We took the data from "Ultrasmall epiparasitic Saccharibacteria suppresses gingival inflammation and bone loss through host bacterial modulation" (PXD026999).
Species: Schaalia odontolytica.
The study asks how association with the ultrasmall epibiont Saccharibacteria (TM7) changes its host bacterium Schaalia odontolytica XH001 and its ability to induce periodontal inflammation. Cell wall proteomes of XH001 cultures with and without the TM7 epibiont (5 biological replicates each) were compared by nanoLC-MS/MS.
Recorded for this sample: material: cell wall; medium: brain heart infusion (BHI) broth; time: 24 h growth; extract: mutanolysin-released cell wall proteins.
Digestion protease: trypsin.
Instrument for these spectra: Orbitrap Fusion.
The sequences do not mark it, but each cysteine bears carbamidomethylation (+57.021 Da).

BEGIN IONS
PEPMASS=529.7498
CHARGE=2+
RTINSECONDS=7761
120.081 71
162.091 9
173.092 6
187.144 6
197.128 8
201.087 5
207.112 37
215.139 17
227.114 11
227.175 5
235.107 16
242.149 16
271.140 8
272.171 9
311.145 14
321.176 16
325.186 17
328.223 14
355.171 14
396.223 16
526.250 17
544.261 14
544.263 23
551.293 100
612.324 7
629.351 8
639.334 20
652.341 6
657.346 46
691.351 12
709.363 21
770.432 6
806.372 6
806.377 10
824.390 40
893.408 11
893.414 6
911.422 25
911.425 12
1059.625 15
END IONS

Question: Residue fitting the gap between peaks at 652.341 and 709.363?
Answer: Peak-to-peak difference 57.022; matches glycine (G), residue mass 57.021.

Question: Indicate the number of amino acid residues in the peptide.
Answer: Length: 10 residues.

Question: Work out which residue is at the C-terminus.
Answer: Histidine (H).

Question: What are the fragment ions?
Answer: Imm-F = 120.081 | internal-PV = 197.128 | a(2)+ = 207.112 | y(2)+ = 227.114 | b(2)+ = 235.107 | internal-PVQ = 325.186 | y(3)+ = 355.171 | internal-PVQA = 396.223 | y(5)+ = 551.293 | y(6)+ = 652.341 | y(7)-H2O+ = 691.351 | y(7)+ = 709.363 | y(8)-H2O+ = 806.377 | y(8)+ = 824.390 | y(9)-H2O+ = 893.408 | y(9)+ = 911.422

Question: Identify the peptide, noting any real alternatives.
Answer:
  FSDGTPVQAH, 99%

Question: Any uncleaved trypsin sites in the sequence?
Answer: Count: 0.

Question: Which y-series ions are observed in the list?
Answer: y2, y3, y5, y6, y7, y8 and y9.